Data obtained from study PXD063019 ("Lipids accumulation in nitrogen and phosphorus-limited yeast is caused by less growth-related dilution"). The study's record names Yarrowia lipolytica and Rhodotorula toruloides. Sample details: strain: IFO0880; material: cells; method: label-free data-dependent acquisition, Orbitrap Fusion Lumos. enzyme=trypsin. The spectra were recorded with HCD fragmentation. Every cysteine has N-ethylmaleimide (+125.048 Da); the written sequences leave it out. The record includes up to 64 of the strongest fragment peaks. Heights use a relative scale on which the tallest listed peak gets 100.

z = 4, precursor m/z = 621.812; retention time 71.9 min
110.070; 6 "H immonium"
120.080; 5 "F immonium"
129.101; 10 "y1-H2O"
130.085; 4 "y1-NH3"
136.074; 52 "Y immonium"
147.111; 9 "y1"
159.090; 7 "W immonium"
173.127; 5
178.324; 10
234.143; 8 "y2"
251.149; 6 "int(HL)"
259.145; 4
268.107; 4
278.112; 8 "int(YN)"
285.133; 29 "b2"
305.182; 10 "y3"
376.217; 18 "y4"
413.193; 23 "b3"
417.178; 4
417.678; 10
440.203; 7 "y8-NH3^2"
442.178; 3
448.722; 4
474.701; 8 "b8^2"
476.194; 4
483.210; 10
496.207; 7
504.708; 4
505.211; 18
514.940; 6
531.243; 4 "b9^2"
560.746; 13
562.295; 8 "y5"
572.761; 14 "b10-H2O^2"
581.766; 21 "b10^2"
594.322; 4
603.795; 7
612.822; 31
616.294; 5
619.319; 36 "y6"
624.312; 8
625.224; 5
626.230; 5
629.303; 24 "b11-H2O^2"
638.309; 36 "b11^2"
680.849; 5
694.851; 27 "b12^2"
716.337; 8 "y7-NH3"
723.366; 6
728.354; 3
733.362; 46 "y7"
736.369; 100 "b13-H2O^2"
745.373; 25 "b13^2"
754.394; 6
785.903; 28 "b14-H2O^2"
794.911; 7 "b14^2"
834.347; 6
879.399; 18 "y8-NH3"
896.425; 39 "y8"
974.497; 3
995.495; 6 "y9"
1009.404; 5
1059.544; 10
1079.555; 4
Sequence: FHQPEGDHLTLLTVYNGWAASK
P(correct): 99%
Mods: none
Elemental formula: C114H166N30O33
Intensity explained: 75%
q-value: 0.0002
Measured neutral mass: 2483.219 Da